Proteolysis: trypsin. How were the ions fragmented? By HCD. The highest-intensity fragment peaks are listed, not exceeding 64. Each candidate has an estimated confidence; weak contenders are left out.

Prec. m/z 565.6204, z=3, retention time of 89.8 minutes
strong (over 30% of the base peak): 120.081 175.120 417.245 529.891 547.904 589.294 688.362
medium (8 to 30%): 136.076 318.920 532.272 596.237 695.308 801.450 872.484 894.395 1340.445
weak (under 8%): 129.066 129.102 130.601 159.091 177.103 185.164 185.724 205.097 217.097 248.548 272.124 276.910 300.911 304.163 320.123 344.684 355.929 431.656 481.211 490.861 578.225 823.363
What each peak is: 175.120 y1 +R; 304.163 y2 +E; 417.245 y3 +L; 532.272 y4 +D; 589.294 y5 +G; 688.362 y6 +V; 344.684 y6^2; 801.450 y7 +L; 872.484 y8 +A; 205.097 b2 +FG; 481.211 b4 +FE; 596.237 b5 +D; 695.308 b6 +V; 823.363 b7 +Q; 894.395 b8 +A; 578.225 b5-H2O; 177.103 a2; 272.124 int VGD; 120.081 F immonium
Ranking:
#1 FGFEDVQALVGDLER (very high)
Modifications: none; Chemical formula: C76H115N19O25; Calculated mass: 1693.8312 Da; Intensity explained: 68%; Bonds covered: 12 of 14